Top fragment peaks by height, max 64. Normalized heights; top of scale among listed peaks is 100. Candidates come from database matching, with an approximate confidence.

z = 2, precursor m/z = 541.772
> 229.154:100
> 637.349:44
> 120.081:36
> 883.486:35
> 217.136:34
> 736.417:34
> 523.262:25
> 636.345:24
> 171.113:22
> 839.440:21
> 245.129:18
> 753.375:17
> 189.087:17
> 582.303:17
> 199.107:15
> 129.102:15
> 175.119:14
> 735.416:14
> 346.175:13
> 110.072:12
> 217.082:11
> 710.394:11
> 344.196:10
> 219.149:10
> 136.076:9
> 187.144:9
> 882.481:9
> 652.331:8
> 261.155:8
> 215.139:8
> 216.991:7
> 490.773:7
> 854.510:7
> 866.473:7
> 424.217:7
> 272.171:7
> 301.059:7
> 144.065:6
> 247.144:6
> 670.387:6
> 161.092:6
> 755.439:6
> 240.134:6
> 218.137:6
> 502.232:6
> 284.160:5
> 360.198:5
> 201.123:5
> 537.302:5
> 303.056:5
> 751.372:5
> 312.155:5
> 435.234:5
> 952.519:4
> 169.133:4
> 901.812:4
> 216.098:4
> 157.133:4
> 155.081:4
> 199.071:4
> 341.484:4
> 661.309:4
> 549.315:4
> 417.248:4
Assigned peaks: {"y3 +GGK": 261.155, "y4 +Y": 424.217, "y5 +L": 537.302, "y6 +D": 652.331, "y7 +T": 753.375, "y8 +L": 866.473, "b2 +DT": 217.082, "y1-H2O": 129.102, "b2-H2O": 199.071, "b3-H2O": 312.155, "a2": 189.087, "immonium Y": 136.076}
Peptide candidates:
1. DTLTDLYGGK, 0.90
Mods: none
Share of listed intensity explained: 14%
Backbone bonds with an ion: 6 of 9
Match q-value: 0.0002
Protein: Eukaryotic peptide chain release factor GTP-binding subunit (A0A0F7SH46)
Observed mass: 1081.529 Da
Likely also present: TPFVIYQGR/2 at m/z 540.80, with y1 175.119, b2 199.107, b3 346.175, y3 360.198, y4 523.262, y5 636.345, y6 735.416, y7 882.481

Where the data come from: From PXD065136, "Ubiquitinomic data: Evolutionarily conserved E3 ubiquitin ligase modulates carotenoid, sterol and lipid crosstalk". Origin (species): Phaffia rhodozyma. Proteins were extracted from 12 h cultures in urea buffer, alkylated with iodoacetamide, digested with trypsin and desalted on C18. K-ε-GG peptides were enriched by antibody. Analysis used nanoLC C18 on a Q Exactive HF-X in positive mode, DDA top20 with HCD. Sample details: strain: CBS 6938; material: cells; time: 12 h culture; extract: K-ε-GG ubiquitin remnant peptide enrichment. The digesting enzyme was trypsin. Instrument: Q Exactive HF-X (fragmentation by HCD).